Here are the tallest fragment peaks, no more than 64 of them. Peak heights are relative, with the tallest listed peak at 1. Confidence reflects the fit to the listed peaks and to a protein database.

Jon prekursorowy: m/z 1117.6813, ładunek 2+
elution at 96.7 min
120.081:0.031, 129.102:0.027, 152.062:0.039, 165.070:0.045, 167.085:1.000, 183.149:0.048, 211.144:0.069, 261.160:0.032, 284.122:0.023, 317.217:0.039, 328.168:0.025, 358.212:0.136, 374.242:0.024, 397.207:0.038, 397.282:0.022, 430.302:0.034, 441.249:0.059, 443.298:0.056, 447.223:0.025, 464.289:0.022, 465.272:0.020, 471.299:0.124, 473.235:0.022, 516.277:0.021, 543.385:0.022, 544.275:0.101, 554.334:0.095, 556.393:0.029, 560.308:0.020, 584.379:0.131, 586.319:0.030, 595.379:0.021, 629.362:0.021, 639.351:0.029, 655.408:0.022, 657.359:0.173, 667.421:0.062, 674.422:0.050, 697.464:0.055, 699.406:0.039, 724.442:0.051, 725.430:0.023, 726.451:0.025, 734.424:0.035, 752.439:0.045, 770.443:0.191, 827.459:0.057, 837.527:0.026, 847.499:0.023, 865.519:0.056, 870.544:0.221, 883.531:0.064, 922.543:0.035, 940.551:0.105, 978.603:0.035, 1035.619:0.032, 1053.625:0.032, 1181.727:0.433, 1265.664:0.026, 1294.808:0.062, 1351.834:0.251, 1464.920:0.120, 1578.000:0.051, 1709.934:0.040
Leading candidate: ADPLFLLIGLPTIPVMLILGK (almost certain)
Modifications: none | Mass error: -1.9 ppm | Matched intensity: 66% | Bond coverage: 13 of 20 | Source protein: E3 ubiquitin-protein ligase MARCHF5 (MARCHF5, Q9NX47) | Position in protein: 137-157 | Taxon: Homo sapiens
Identified fragments: y11 = 1181.727, y13 = 1351.834, y8 = 870.544, b7 = 770.443, b6 = 657.359, int PLF = 358.212, int PLFLL = 584.379, int PLFL = 471.299, y14 = 1464.920, b9 = 940.551, b5 = 544.275, int PVMLI = 554.334, int PL = 211.144, b8 = 883.531, y13-H2O 2+ = 667.421, y12 = 1294.808, int IPVM = 441.249, b8-H2O = 865.519, int PLFLLI = 697.464, y15 = 1578.000, y6 = 674.422, int PL-CO = 183.149, b7-H2O = 752.439, y3 = 317.217, b4 = 397.207, b9-H2O = 922.543, y4 = 430.302, b10-H2O = 1035.619, int LF = 261.160, b10 = 1053.625, F immonium = 120.081, b6-H2O = 639.351, y1-H2O = 129.102, y16-NH3 2+ = 837.527, int PVM = 328.168, int LFL = 374.242, b3 = 284.122, int LLIG = 397.282, int DPLF = 473.235, y5 = 543.385, a5 = 516.277, a6 = 629.362

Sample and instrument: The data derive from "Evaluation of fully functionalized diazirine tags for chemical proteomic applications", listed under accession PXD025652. Sample: Homo sapiens. Enzyme used for proteolysis: trypsin. The spectra come from Orbitrap Fusion Lumos, and fragmentation was by HCD.